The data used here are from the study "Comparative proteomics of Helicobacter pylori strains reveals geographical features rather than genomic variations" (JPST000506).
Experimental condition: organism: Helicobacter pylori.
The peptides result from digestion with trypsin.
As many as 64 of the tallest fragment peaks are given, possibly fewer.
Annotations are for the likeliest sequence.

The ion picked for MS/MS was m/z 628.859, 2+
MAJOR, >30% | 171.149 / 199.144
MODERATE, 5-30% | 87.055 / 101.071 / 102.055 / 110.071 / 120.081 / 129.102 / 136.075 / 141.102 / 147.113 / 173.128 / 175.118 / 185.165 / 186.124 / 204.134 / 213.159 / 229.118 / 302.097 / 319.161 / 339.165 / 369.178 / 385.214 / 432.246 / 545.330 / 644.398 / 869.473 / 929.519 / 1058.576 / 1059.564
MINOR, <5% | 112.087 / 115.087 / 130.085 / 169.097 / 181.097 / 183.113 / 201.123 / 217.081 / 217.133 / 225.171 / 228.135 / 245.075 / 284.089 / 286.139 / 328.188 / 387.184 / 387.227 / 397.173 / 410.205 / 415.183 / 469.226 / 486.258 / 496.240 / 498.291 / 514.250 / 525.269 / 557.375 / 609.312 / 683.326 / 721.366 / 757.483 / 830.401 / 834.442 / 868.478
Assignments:
y1 +K	147.113
y2 +D[Carbamidomethyl]	319.161
y3 +L	432.246
y4 +L	545.330
y5 +V	644.398
y6 +I	757.483
y9 +EGD	1058.576
b2 +VV	199.144
b3 +E	328.188
y1-H2O	129.102
y1-NH3	130.085
a2	171.149
int(IV-CO)	185.165
int(VE-CO)	201.123
int(IV)	213.159
int(VE)	229.118
int(EGD-H2O)	284.089
int(LD[Carbamidomethyl])	286.139
int(EGD)	302.097
int(EGDI)	415.183
int(VLLD[Carbamidomethyl])	498.291
E immonium	102.055
Proposed sequence: VVEGDIVLLD[Carbamidomethyl]K [0.70]; alternatively other [0.30]
Measured neutral mass: 1255.703 Da